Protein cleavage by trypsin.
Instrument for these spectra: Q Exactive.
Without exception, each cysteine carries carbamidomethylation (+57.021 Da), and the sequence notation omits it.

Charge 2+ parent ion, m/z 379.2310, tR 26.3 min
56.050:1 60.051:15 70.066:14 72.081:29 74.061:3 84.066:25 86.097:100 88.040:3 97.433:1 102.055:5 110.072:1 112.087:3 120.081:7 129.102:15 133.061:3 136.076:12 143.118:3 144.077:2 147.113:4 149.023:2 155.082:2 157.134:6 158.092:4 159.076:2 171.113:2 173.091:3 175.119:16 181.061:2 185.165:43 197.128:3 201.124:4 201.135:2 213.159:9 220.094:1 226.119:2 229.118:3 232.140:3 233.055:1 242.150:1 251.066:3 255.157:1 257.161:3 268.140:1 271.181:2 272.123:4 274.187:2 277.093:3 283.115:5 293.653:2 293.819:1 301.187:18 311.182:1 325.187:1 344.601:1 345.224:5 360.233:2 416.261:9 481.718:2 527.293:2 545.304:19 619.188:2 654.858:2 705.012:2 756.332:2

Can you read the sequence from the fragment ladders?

For precursor m/z 379.2310 and charge 2+: neutral mass 756.447 Da.

From the C-terminus, the y series, with water plus one proton (19.018) as its origin:
y1 175.119: +156.101 = R
y2 274.187: +99.068 = V
y3 345.224: +71.037 = A
y4 416.261: +71.037 = A
y5 545.304: +129.043 = E
From the last y ion to the intact peptide (MH+): 212.15 = tentatively L/I + V, order unknown

That gives [212.15 Da]EAAVR; these steps do not settle the rest.

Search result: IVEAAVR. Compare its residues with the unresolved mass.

Gap 212.15 -> IV (212.152)
Total: 756.449 Da calculated, 756.447 Da from the precursor.

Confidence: confident
Assignments: imm. V (72.081), imm. L/I (86.097), imm. E (102.055), imm. R-17 (112.087), internal AV-28 (143.118), y1-17 (158.092), internal AV (171.113), y1 (175.119), a2 (185.165), internal VE-28 (201.124), b2 (213.159), internal VE (229.118), internal AAV (242.150), y2-17 (257.161), internal EAA (272.123), y2 (274.187), y3 (345.224), y4 (416.261), y5-18 (527.293), y5 (545.304)